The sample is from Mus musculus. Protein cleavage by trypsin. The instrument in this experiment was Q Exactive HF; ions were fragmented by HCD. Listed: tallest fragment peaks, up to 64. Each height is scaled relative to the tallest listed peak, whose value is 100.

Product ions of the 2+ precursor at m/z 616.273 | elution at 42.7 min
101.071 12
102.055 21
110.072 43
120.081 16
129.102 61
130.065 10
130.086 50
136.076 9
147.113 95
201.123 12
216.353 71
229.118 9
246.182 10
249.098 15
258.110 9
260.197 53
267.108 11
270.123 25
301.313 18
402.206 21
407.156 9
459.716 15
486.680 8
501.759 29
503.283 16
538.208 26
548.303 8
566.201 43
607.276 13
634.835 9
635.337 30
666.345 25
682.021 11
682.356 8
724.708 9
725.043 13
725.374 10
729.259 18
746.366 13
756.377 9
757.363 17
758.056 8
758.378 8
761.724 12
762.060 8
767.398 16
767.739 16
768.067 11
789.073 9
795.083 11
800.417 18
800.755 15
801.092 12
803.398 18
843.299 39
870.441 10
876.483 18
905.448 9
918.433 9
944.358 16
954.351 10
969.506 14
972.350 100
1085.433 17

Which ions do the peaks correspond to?
101.071 [Q immonium], 102.055 [E immonium], 110.072 [H immonium], 129.102 [y_1-H2O], 130.086 [y_1-NH3], 136.076 [Y immonium], 147.113 [y_1], 260.197 [y_2], 402.206 [y_6++], 407.156 [int(YNE)], 459.716 [y_7++], 486.680 [b_8++], 503.283 [y_4], 538.208 [a_5], 566.201 [b_5], 607.276 [precursor-H2O++], 666.345 [y_5], 729.259 [b_6], 803.398 [y_6], 843.299 [b_7], 918.433 [y_7], 944.358 [a_8], 954.351 [b_8-H2O], 972.350 [b_8], 1085.433 [b_9]

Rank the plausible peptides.
1) [Gln->pyro-Glu]-QCVDHYNEIK (99%)
Apparently also in the isolation window: GTGREQQIVIQSSGGLSK (3+), giving 548.303 [y_6], 635.337 [y_7], 870.441 [b_8], 876.483 [y_9], 969.506 [b_9]